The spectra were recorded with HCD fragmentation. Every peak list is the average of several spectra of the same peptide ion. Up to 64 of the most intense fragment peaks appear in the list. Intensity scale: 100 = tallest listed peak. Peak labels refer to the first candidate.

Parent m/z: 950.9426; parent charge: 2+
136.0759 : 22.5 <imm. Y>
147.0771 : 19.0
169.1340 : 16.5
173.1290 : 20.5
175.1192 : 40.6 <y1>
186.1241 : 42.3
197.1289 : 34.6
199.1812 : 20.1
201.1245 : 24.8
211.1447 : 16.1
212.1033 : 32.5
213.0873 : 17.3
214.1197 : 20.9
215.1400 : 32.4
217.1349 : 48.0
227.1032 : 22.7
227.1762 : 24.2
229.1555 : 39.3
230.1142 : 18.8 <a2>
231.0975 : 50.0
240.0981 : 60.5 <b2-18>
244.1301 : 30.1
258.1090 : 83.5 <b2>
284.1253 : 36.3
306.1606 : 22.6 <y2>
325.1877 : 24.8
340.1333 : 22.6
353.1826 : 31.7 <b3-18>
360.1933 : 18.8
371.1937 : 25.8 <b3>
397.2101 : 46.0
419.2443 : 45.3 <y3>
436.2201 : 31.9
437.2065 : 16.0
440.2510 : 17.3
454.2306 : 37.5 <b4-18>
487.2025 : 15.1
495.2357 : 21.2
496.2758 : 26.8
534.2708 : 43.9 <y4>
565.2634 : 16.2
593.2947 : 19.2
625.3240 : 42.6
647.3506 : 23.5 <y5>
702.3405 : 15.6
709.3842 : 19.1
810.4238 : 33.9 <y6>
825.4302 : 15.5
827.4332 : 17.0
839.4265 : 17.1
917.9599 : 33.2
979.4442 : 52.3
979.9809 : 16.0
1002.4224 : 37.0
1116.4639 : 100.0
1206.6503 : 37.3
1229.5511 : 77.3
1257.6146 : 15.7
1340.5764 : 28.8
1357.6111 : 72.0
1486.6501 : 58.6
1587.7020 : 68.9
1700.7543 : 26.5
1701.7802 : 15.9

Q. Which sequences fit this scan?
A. EQLTEQLNC[Dioxidation]YLDLMR
Confidence: 0.99
Could also be: none